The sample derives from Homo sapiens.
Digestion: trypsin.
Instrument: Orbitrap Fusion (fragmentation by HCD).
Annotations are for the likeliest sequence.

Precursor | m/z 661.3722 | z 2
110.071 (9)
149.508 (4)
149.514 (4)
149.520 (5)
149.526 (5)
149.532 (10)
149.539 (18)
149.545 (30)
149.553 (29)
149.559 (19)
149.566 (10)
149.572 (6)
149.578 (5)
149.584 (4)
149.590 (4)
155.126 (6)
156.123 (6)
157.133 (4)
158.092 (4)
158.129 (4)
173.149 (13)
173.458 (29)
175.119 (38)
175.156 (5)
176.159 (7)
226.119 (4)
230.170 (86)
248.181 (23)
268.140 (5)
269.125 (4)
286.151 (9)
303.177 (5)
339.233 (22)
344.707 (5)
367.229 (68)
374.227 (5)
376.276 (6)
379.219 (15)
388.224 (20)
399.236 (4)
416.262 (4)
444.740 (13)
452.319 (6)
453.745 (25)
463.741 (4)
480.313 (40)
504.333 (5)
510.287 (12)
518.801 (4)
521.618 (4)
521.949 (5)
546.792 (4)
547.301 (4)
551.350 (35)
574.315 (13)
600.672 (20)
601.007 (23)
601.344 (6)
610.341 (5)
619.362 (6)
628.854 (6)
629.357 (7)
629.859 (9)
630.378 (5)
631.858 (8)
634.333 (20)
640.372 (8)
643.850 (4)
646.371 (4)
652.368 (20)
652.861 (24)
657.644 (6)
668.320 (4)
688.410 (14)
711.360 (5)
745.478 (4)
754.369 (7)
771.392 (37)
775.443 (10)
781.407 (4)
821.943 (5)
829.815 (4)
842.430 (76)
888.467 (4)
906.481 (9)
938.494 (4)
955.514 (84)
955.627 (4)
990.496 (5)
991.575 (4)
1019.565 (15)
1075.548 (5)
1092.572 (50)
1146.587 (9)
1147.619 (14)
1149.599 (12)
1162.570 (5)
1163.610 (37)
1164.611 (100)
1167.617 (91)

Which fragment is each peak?
| m/z | ion |
|---|---|
| 110.071 | imm(H) |
| 158.092 | y1-NH3 |
| 175.119 | y1 |
| 230.170 | intact tag |
| 286.151 | y2-NH3 |
| 303.177 | y2 |
| 339.233 | a1 |
| 344.707 | b4²⁺ |
| 367.229 | b1 |
| 379.219 | b5-H2O²⁺ |
| 388.224 | b5²⁺ |
| 399.236 | y3-NH3 |
| 416.262 | y3 |
| 444.740 | b6-H2O²⁺ |
| 452.319 | a2 |
| 453.745 | b6²⁺ |
| 480.313 | b2 |
| 510.287 | b7²⁺ |
| 547.301 | y4 |
| 551.350 | b3 |
| 574.315 | b8²⁺ |
| 634.333 | y5 |
| 652.368 | precursor-H2O²⁺ |
| 652.861 | precursor-NH3²⁺ |
| 688.410 | b4 |
| 754.369 | y6-NH3 |
| 771.392 | y6 |
| 775.443 | b5 |
| 842.430 | y7 |
| 888.467 | b6-H2O |
| 906.481 | b6 |
| 938.494 | y8-NH3 |
| 955.514 | y8 |
| 991.575 | a7 |
| 1019.565 | b7 |
| 1147.619 | b8 |

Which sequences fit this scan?
[+229.1629]-HLAHSMLQR
How sure: very strong, 99%

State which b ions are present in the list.
b1, b2, b3, b4, b5, b6, b7 and b8.

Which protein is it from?
Uncharacterized protein C10orf62 (C10orf62, Q5T681), residues 140 to 148.

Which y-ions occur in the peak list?
y1, y2, y3, y4, y5, y6, y7 and y8.

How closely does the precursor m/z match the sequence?
Computed m/z 661.3717, giving +0.8 ppm error.